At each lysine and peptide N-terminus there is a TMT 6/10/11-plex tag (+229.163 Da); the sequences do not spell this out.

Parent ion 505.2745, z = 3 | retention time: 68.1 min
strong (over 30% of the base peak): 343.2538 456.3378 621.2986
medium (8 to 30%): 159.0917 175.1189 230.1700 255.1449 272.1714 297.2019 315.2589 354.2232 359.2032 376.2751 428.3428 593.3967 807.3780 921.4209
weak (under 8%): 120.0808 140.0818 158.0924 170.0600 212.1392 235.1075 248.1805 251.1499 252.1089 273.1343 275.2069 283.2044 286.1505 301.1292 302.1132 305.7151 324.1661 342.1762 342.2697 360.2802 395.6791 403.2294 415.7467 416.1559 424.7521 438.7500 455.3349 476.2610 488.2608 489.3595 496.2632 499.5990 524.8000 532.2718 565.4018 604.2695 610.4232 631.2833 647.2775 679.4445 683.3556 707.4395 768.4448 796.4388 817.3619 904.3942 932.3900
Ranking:
#1 IIHNWDFSPR (very high, 99%)
Modified residues: only the fixed ones | Molecular formula: C68[13C]4H105N18[15N]O17 | Precursor mass error: -1.6 ppm | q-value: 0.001 | From protein: Differentially expressed in FDCP 8 homolog (DEF8, Q9VTT9) | Protein positions: 284-293 | Precursor neutral mass: 1512.802 Da
Interpreted peaks: 120.0808 -> Imm-F, 158.0924 -> y1-NH3, 159.0917 -> Imm-W, 175.1189 -> y1, 230.1700 -> cleaved tag, 235.1075 -> internal FS, 251.1499 -> internal IH, 252.1089 -> internal HN, 255.1449 -> y2-NH3, 272.1714 -> y2, 273.1343 -> internal NW-CO, 297.2019 -> b3²⁺, 301.1292 -> internal NW, 302.1132 -> internal WD, 315.2589 -> a1, 342.1762 -> y3-NH3, 343.2538 -> b1, 354.2232 -> b4²⁺, 359.2032 -> y3, 395.6791 -> y6-NH3²⁺, 416.1559 -> internal NWD, 428.3428 -> a2, 438.7500 -> b5-NH3²⁺, 456.3378 -> b2, 488.2608 -> y4-H2O, 496.2632 -> b6-NH3²⁺, 499.5990 -> prec-NH3³⁺, 565.4018 -> a3, 593.3967 -> b3, 604.2695 -> y5-NH3, 621.2986 -> y5, 679.4445 -> a4, 707.4395 -> b4, 807.3780 -> y6, 904.3942 -> y7-NH3, 921.4209 -> y7

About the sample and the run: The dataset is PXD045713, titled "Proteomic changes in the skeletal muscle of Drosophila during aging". The sample was prepared from Drosophila melanogaster. Recorded for this sample: run type: fraction series; strain: w1118; material: thorax (skeletal muscle), male; mixed conditions: age 1 week and 8 weeks; fraction: 8. Proteins were proteolysed with trypsin. For these measurements the instrument was Orbitrap Fusion and fragmentation was done by HCD.